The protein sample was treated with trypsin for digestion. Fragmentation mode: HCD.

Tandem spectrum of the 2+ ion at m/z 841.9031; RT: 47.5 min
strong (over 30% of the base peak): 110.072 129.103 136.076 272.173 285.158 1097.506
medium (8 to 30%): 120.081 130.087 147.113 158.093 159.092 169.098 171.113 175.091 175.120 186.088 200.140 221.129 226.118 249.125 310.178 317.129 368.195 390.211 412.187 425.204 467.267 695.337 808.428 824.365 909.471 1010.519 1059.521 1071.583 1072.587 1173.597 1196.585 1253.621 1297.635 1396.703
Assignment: VGDSAGWTTIGNVDYK (secure, 99%)
Explained intensity: 34%; Neutral mass: 1681.792 Da
Labelled peaks:
* 136.08 = imm Y
* 285.16 = int(IGN)
* 129.10 = a2
* 147.11 = y1
* 695.34 = y6
* 1010.52 = y9
* 159.09 = imm W
* 412.19 = b5-18
* 909.47 = y8
* 1253.62 = y11
* 130.09 = y1-17
* 310.18 = y2
* 808.43 = y7
* 425.20 = y3